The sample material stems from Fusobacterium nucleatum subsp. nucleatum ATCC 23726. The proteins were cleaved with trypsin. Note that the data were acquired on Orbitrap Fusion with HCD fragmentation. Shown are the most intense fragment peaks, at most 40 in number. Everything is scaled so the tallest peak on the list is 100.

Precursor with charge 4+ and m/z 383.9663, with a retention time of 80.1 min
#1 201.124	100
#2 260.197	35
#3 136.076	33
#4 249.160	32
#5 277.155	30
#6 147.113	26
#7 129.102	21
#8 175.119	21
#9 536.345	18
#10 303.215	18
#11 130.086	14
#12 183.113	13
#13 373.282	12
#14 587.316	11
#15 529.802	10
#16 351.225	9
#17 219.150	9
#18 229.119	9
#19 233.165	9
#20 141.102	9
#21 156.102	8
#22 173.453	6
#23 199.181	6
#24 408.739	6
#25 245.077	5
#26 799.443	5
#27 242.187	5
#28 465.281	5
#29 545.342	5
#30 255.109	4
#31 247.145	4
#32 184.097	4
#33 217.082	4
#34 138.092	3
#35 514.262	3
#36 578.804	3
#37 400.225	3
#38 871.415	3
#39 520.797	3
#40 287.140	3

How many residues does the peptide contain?
Its length is 12 residues.

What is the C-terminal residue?
Arginine (R)

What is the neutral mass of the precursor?
By the relation M = (m/z − 1.00728) × 4, M is 1531.836 Da.

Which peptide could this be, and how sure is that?
* VFLDEIDRIEKR, probability 0.99

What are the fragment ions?
175.119 = y1, 219.150 = a2, 247.145 = b2, 303.215 = y2, 351.225 = y5++, 400.225 = y6-NH3++, 408.739 = y6++, 465.281 = y7++, 514.262 = internal EIDR, 520.797 = y8-H2O++, 529.802 = y8++, 545.342 = y4, 578.804 = y9-NH3++, 587.316 = y9++, 799.443 = y6-NH3

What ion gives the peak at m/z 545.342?
At m/z 545.342 the ion is y4, which denotes the last 4 residues (IEKR), charge 1+.